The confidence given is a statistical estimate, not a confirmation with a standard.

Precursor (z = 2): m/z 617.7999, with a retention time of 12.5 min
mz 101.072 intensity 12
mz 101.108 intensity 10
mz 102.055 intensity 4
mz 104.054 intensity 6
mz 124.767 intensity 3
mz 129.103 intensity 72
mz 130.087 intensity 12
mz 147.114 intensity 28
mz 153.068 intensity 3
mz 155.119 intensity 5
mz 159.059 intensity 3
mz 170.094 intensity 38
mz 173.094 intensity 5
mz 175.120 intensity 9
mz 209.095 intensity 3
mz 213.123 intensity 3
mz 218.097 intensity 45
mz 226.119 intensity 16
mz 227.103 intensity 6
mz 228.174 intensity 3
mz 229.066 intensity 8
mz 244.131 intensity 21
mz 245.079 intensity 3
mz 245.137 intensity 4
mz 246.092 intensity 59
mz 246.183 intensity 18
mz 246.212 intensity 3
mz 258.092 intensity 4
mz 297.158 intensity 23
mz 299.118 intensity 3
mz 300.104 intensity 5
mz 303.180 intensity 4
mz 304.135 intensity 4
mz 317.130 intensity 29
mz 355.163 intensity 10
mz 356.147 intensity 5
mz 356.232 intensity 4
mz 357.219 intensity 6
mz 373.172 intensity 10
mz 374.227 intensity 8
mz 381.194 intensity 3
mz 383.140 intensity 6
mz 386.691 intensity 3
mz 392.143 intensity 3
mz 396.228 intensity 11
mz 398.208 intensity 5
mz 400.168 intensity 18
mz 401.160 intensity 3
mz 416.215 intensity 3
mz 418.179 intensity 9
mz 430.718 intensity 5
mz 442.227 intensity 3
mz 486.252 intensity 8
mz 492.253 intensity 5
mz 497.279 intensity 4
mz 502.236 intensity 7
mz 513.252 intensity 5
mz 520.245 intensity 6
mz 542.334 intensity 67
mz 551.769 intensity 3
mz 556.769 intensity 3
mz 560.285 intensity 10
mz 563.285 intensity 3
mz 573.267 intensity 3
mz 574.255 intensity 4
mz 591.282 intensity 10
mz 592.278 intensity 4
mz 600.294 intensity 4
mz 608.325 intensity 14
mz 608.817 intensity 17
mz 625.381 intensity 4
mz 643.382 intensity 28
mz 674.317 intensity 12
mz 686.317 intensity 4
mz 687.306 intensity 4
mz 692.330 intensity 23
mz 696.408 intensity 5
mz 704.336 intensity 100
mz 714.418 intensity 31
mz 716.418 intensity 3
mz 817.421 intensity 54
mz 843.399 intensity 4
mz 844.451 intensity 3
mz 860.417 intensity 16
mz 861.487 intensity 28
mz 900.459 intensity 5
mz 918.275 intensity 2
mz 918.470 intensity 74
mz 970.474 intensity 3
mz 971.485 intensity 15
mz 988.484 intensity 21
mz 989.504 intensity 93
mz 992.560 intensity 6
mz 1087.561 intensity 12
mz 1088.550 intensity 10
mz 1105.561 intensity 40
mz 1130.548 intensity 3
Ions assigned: y1 +R 175.120, y2 +Q 303.180, y5 +GEA 560.285, y7 +SG 704.336, y8 +L 817.421, y9 +T 918.470, y10 +A 989.504, b2 +NM 246.092, b3 +A 317.130, b4 +T 418.179, y7-NH3 687.306, y9-H2O 900.459, y10-H2O++ 486.252, y11-H2O++ 551.769, b2-NH3 229.066, b3-H2O 299.118, b3-NH3 300.104, b4-H2O 400.168, b5-H2O 513.252, a2 218.097, AT internal 173.094, MAT internal 304.135, Q immonium 101.072, E immonium 102.055, M immonium 104.054
Proposed sequence: NMATLSGGEAQR
Confidence in the match: 0.99
Could also be: n/a
Explained intensity: 42%
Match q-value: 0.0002
Probably co-isolated: KDEFATPAQVK/2 at m/z 617.33, with y1 147.114, b2 244.131, y2 246.183, b3 373.172, b4 520.245, y5 542.334, b5 591.282, y6 643.382, b6 692.330, y7 714.418, b8 860.417, y8 861.487, b9 988.484, y10 1105.561

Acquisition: The peptides come from proteins digested with trypsin. How were the spectra acquired? On Orbitrap Exploris 480, using HCD.